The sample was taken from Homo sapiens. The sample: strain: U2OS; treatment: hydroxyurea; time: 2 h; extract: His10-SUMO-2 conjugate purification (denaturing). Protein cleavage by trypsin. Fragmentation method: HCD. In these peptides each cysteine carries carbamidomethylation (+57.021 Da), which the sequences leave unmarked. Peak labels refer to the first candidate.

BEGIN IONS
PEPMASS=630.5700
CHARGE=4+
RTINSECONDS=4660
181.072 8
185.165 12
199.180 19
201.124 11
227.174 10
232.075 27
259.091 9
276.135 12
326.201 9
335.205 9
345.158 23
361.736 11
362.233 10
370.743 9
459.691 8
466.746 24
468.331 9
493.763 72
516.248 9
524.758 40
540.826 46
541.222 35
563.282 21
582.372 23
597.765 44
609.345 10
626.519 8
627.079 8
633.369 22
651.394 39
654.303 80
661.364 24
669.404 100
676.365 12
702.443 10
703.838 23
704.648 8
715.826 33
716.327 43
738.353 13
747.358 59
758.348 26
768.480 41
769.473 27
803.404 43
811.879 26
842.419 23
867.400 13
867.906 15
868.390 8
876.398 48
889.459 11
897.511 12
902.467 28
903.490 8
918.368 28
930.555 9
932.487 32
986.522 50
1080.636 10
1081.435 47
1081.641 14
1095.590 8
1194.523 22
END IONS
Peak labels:
internal LL-CO	199.180
internal LL	227.174
internal EE	259.091
b6-H2O++	326.201
b6++	335.205
y8++	459.691
b4	468.331
y5-H2O	516.248
y9++	541.222
b5	582.372
y10++	597.765
b6-H2O	651.394
y11++	654.303
b6	669.404
y12++	703.838
y13-H2O++	738.353
y13++	747.358
y7	758.348
b7	768.480
y14++	811.879
y15-H2O++	867.400
y15-H2O++ iso1	867.906
y15++	876.398
b8	897.511
y8	918.368
y9	1081.435
b10-H2O	1095.590
y10	1194.523
Call: VRVINSVEESVLLYCHSSEGNK
Est. probability: 99%
Calculated mass: 2518.2486 Da; Species: Homo sapiens; Measured neutral mass: 2518.251 Da; Stretches of unproven order: V1-I4, H16-K22